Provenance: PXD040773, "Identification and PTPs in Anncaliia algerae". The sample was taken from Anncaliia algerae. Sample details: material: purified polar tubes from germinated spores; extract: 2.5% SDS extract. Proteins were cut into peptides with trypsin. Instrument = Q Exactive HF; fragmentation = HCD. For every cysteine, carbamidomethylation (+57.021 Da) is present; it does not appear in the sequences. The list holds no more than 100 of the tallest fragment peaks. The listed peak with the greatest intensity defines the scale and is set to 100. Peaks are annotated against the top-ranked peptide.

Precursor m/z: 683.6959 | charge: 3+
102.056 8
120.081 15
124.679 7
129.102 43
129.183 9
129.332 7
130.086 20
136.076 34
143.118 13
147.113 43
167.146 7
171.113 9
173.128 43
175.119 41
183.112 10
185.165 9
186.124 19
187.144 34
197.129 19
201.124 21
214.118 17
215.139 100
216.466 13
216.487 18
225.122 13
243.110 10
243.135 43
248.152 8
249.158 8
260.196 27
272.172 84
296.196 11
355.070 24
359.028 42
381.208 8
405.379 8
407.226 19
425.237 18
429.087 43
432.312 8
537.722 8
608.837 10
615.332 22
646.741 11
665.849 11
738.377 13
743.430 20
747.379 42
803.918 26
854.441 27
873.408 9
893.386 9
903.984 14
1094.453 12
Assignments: {"y1+": 147.113, "y2+": 260.196, "y5+": 615.332, "y6+": 743.430, "y11++": 665.849, "y12++": 747.379, "y13++": 803.918, "y14++": 854.441, "y15++": 903.984, "b2+": 243.135, "y1-H2O+": 129.102, "y1-NH3+": 130.086, "y12-H2O++": 738.377, "b2-H2O+": 225.122, "b4-H2O+": 425.237, "a1+": 102.056, "a2+": 215.139, "internal-VT-CO": 173.128, "internal-VT-H2O": 183.112, "internal-VT": 201.124, "Imm-Y": 136.076}
ID: ELVTIYDTENKKPEEIK
Confidence: near certain, 99%
Chemical formula: C91H149N21O32 | Theoretical neutral mass: 2048.0678 Da | Explained intensity: 51% | Bonds covered: 9 of 16 | Observed mass: 2048.066 Da